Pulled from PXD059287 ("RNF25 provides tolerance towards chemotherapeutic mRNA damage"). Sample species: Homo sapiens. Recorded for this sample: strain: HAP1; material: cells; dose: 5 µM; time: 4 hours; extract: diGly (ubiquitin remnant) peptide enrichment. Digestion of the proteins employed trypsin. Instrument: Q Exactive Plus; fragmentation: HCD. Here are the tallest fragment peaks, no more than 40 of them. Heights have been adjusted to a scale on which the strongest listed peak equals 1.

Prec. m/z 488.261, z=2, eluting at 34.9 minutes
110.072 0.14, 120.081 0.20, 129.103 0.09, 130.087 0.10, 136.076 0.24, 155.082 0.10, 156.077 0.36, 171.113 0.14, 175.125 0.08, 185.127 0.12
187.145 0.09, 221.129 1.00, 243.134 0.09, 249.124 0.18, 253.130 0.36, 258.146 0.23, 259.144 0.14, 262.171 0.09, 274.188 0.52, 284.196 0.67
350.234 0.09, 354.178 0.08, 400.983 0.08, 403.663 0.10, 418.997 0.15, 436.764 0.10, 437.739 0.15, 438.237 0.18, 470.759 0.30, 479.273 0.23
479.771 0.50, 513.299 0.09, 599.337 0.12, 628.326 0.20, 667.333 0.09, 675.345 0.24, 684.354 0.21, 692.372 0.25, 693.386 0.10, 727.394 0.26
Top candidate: TFVDYAQK[+4.0251]
Confidence in the match: 0.99
Mods: a SILAC label on K8
Explained intensity: 30%
Bonds covered: 5 of 7
Protein: Monoacylglycerol lipase ABHD2 (ABHD2, P08910)
Residues: 145-152
Taxon: Homo sapiens
Observed mass: 974.507 Da
Explained peaks: y3 (350.234); y4 (513.299); y5 (628.326); y6 (727.394); y7^2 (437.739); b2 (249.124); y2-NH3 (262.171); a2 (221.129); imm. F (120.081); imm. Y (136.076)